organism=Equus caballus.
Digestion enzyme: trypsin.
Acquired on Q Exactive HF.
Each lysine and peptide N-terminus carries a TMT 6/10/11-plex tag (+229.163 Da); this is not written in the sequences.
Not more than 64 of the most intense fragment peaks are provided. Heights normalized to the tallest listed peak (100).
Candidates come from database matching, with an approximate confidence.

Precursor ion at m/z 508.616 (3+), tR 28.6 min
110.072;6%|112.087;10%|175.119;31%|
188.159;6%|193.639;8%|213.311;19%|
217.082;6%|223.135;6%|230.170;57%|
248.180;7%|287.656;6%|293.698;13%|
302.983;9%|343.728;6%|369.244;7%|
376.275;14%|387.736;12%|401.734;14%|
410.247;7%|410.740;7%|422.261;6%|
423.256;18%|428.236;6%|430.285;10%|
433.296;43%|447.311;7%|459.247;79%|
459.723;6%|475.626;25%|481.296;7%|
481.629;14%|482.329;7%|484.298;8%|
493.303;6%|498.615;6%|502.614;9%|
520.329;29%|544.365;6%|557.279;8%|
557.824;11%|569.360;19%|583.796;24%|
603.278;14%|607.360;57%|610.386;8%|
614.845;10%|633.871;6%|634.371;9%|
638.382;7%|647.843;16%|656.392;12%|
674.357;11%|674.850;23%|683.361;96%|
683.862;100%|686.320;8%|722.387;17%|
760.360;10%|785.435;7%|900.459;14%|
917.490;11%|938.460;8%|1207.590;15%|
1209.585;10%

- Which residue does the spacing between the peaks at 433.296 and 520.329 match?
  Between the peaks lies a gap of 87.033, matching serine (S), for which the residue mass is 87.032.

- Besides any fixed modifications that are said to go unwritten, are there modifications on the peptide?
  No reportable modification.

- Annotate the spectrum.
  {"112.087": "imm R-NH3", "230.170": "whole tag", "293.698": "b(3)++", "376.275": "y(1)+", "401.734": "b(5)++", "430.285": "b(2)+", "433.296": "y(2)+", "459.247": "b(6)++", "502.614": "prec-H2O+++", "520.329": "y(3)+", "569.360": "b(3)-NH3+", "607.360": "y(4)+", "656.392": "b(4)-NH3+", "722.387": "y(5)+", "785.435": "b(5)-NH3+", "900.459": "b(6)-NH3+", "917.490": "b(6)+", "938.460": "y(7)+"}

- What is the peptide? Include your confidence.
  #1 SLRSEDSSGK (99%)

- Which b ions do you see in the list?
  b2, b3, b5 and b6.